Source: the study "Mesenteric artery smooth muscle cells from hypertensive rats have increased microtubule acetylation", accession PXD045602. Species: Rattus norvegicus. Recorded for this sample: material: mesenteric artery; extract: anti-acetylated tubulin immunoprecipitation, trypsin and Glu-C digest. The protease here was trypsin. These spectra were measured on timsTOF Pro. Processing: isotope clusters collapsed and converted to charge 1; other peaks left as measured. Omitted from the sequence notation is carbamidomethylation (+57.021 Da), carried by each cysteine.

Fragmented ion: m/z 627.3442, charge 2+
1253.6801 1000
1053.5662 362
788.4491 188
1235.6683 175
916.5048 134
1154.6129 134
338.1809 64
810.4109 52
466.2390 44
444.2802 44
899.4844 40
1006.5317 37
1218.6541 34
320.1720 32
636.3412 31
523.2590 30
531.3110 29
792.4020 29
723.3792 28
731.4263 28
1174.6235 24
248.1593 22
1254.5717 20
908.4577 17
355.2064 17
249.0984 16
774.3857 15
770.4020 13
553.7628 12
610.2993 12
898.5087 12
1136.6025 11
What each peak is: y2-H2O (320.1720), y2 (338.1809), y3 (466.2390), y4 (523.2590), y5 (636.3412), b6 (731.4263), b7 (788.4491), b8-NH3 (899.4844), b8 (916.5048)
Putative IDs:
#1 RTVFNLGQYR | fairly confident, 90%
Mods: none
Formula: C56H88N18O15
Calculated mass: 1252.6677 Da
Mass error: +4.9 ppm
Bond coverage: 4 of 9
Precursor neutral mass: 1252.674 Da
Stretches of unproven order: R1-N5, Y9-R10